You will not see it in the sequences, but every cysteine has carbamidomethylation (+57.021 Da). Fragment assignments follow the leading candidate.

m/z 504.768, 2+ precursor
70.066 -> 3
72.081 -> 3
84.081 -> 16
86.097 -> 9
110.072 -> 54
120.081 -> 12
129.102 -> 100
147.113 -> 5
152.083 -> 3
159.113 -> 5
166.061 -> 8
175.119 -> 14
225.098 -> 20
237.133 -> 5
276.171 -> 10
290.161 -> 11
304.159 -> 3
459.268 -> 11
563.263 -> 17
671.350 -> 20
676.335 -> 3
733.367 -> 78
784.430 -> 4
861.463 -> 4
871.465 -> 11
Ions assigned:
m/z 175.119: y1 +R
m/z 304.159: y2 +E
m/z 563.263: y4 +VC
m/z 676.335: y5 +I
m/z 733.367: y6 +G
m/z 861.463: y7 +K
m/z 276.171: b2 +FK
m/z 72.081: imm. V
m/z 84.081: imm. K-NH3
m/z 86.097: imm. L/I
m/z 120.081: imm. F
Peptide call: FKGIVCER
ID confidence: 99%
Modifications: only the fixed ones; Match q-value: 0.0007

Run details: Organism(s): Microbacterium sp. Recorded for this sample: strain: Viu2A. The proteins had been digested by trypsin. Data were collected on Q Exactive HF.